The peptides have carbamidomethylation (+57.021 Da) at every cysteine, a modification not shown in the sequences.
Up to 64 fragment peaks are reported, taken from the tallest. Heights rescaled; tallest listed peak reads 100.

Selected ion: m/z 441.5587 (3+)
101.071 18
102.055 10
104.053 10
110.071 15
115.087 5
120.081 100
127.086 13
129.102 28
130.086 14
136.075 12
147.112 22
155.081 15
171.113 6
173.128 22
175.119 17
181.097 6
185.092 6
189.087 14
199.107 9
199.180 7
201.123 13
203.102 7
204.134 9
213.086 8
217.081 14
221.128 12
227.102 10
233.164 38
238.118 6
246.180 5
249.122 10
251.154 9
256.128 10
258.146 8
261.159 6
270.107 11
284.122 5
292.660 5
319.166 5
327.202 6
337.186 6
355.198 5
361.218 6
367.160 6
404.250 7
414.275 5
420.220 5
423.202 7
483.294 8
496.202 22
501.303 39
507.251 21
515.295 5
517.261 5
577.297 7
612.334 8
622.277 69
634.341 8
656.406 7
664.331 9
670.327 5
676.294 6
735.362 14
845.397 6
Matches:
1) GPDPEPTQPGTVK (prob. 99%)
Molecular formula: C57H91N15O21; Calculated mass: 1321.6514 Da; Mass error: +2.2 ppm; Matched intensity: 32%; Bond coverage: 8 of 12; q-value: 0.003; Protein: Neural cell adhesion molecule 1 (Ncam1, P13595); Protein's organism: Mus musculus; Observed mass: 1321.654 Da
Peak labels: 147.112 [y(1) +K], 246.180 [y(2) +V], 404.250 [y(4) +GT], 501.303 [y(5) +P], 251.154 [y(5)++], 155.081 [b(2) +GP], 270.107 [b(3) +D], 367.160 [b(4) +P], 496.202 [b(5) +E], 129.102 [y(1)-H2O], 130.086 [y(1)-NH3], 483.294 [y(5)-H2O], 612.334 [y(6)-NH3], 676.294 [b(7)-H2O], 127.086 [a(2)], 238.118 [internal PGT-H2O], 256.128 [internal PGT], 258.146 [internal GTV], 355.198 [internal PGTV], 101.071 [immonium Q], 102.055 [immonium E]

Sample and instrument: This sample is of Mus musculus origin. Sample details: material: whole brain; genotype: wild type (Grb2 fl/fl control). The enzyme used for digestion was trypsin. Mass spectrometer: Q Exactive Plus. Fragmentation method: HCD.